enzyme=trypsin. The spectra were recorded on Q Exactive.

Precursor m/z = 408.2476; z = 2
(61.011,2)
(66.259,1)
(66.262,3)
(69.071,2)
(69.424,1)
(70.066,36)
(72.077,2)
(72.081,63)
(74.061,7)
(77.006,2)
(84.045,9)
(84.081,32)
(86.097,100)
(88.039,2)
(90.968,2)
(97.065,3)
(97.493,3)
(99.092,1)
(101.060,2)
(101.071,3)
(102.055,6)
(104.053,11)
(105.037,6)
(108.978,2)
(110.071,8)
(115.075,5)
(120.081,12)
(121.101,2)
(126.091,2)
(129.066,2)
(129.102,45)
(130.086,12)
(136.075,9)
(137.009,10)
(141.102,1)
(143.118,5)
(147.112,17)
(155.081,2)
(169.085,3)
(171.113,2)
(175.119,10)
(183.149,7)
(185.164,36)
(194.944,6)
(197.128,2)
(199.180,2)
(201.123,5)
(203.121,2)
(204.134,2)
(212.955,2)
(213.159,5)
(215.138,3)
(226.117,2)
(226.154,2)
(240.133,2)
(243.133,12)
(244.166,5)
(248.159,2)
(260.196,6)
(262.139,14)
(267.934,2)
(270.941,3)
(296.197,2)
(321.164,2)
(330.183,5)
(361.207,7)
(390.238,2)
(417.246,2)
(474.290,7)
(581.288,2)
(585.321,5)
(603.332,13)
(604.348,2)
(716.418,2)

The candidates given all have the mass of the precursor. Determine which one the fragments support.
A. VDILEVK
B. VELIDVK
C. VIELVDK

Answer: C (VIELVDK). Matched ions (b and y): 2 for A, 4 for B and 7 for C.

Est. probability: 99%
Peak identities:
* 86.097 = immonium L/I
* 72.081 = immonium V
* 129.102 = y1-H2O
* 185.164 = a2
* 84.081 = immonium K-NH3
* 147.112 = y1
* 262.139 = y2
* 603.332 = y5
* 130.086 = y1-NH3
* 243.133 = IE internal
* 84.045 = immonium E-H2O
* 474.290 = y4
* 361.207 = y3
* 102.055 = immonium E
* 585.321 = y5-H2O
* 213.159 = b2
* 215.138 = IE-CO internal
* 716.418 = y6
* 88.039 = immonium D